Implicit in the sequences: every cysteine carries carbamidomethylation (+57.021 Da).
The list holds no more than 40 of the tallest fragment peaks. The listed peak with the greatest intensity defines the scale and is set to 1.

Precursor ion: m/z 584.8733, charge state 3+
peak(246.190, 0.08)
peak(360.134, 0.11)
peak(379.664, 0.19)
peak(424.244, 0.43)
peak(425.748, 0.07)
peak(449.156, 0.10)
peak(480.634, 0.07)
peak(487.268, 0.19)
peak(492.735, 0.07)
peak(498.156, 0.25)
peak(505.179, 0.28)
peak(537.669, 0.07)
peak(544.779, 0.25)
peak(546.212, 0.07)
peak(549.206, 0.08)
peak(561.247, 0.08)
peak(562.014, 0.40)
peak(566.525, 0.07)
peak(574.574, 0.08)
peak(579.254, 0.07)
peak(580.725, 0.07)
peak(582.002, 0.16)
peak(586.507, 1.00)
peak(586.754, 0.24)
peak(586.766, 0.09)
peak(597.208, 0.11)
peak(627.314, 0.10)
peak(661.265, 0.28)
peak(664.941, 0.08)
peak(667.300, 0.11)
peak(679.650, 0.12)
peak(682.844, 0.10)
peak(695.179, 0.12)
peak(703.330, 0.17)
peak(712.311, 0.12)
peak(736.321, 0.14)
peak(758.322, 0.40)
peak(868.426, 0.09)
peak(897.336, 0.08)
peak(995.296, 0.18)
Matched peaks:
505.179  y_3
661.265  y_5
758.322  y_6
379.664  y_6^2
546.212  y_9^2
995.296  b_8
498.156  b_8^2
580.725  y_10-98^2
897.336  b_8-98
537.669  b_9-18^2
Suggested sequence: YHGHS(+79.97)MSDPGVSY(+79.97)R 55%; or Y(+79.97)HGHSMSDPGVSY(+79.97)R 20%; or YHGHSMS(+79.97)DPGVSY(+79.97)R 15%; or none of these 10%
Neutral mass: 1751.598 Da

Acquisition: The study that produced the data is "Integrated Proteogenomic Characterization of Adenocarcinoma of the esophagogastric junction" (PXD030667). Species of origin: Homo sapiens. Peptides were produced with trypsin as the protease. The mass spectrometer was autoflex.